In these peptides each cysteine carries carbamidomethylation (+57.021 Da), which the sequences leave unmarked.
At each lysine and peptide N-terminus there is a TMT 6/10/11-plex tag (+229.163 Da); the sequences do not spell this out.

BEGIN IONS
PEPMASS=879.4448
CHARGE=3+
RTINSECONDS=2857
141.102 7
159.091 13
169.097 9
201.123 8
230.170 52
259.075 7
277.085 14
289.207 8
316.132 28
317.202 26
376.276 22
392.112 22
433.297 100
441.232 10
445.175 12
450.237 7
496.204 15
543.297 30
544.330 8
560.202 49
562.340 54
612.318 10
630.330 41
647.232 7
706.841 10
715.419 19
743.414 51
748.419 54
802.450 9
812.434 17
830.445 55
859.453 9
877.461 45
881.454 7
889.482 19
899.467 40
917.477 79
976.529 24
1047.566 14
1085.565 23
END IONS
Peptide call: SPESLSSPAM[Oxidation]EDLAVEWEGK
Match confidence: firm
Mods: oxidation on M10 | Chemical formula: C109[13C]8H184N24[15N]2O40S | Calculated monoisotopic mass: 2635.3093 Da | Precursor mass error: +1.2 ppm | Matched intensity: 95% | Measured neutral mass: 2635.313 Da
Marked peaks: y1 = 376.28, y2 = 433.30, y3 = 562.34, y4 = 748.42, y5 = 877.46, y6 = 976.53, y7 = 1047.57, b1 = 317.20, b3 = 543.30, b4 = 630.33, b5 = 743.41, b6 = 830.45, b7 = 917.48, b9 = 1085.57, y3-H2O = 544.33, y5-H2O = 859.45, b4-H2O = 612.32, b6-H2O = 812.43, b7-H2O = 899.47, a1 = 289.21, a5 = 715.42, a6 = 802.45, a7 = 889.48, internal PA-CO = 141.10, internal PA = 169.10, internal SL = 201.12, internal M[Oxidation]E-H2O = 259.08, internal M[Oxidation]E = 277.09, internal PAM[Oxidation] = 316.13, internal M[Oxidation]ED = 392.11, internal EWE = 445.18, internal PAM[Oxidation]ED = 560.20, Imm-W = 159.09, cleaved tag = 230.17

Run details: This one is from Rattus norvegicus. Experimental condition: material: whole brain. Peptides were produced with trypsin as the protease. The instrument was Orbitrap Fusion, and the fragmentation method was HCD.